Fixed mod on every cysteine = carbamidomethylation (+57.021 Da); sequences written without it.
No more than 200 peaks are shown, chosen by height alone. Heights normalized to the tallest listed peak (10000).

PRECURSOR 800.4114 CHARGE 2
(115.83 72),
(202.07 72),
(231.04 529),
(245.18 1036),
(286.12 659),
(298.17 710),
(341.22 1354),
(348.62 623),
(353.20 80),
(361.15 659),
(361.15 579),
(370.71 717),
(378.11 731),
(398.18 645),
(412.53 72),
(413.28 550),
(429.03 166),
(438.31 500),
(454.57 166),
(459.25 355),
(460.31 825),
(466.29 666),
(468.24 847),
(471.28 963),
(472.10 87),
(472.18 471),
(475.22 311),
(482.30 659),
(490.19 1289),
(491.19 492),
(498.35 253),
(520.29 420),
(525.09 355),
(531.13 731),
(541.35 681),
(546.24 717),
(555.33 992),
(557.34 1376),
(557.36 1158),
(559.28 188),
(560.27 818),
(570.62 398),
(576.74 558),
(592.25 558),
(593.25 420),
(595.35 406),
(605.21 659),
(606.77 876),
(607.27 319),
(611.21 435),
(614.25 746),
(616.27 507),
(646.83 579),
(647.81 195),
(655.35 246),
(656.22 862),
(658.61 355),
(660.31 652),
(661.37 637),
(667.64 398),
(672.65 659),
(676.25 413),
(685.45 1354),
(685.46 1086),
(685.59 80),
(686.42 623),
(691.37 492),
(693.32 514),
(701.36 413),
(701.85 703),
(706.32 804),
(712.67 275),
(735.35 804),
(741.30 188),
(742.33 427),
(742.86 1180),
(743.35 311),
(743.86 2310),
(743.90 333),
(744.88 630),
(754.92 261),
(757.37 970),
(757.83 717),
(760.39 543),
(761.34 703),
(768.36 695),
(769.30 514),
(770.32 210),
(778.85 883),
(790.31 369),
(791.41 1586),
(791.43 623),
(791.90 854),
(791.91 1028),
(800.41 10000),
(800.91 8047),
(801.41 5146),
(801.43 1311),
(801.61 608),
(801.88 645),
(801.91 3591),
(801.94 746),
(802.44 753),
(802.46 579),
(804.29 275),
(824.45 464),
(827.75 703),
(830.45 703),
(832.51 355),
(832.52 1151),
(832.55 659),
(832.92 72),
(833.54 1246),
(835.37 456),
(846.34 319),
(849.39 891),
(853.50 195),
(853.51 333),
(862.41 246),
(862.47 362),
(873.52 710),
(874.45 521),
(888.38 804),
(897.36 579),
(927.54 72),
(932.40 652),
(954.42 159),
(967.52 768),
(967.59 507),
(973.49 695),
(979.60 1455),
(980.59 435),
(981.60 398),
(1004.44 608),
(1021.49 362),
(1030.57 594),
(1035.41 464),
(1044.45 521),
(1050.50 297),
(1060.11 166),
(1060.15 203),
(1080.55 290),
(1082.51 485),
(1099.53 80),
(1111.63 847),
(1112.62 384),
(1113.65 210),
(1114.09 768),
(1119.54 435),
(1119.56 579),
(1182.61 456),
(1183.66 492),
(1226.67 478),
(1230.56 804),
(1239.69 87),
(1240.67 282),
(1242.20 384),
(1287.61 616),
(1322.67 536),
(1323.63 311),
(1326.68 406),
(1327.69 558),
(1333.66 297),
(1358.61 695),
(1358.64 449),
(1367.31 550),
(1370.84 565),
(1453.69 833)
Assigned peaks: 800.41 precursor²⁺, 800.91 precursor²⁺+i, 801.41 precursor²⁺+2i, 743.86 y12²⁺, 791.41 precursor-H2O²⁺, 979.60 y8, 490.19 b4, 557.36 y5, 832.52 y7, 685.46 y6, 791.91 precursor-H2O²⁺+i, 1453.69 b12, 460.31 y4, 735.35 y12-NH3²⁺, 361.15 b3, 897.36 b7-H2O, 1327.69 y11+i, 472.18 b4-H2O, 1326.68 y11, 655.35 y11-NH3²⁺, 1239.69 y10
Top hit: LCSEMFFKPSLIK - 99%
Modified residues: only the fixed ones
Elemental formula: C74H118N16O19S2
Calculated monoisotopic mass: 1598.8201 Da
Bond coverage: 10 of 12
Neutral mass: 1598.808 Da
Peptide ends: one end was not made by the enzyme
Order not fixed by the main ion series: S10-I12

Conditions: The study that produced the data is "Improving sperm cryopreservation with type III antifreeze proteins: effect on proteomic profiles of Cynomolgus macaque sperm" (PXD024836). Recorded for this sample: organism: Macaca fascicularis; material: sperm. Proteins were proteolysed with trypsin. The instrument used was timsTOF Pro.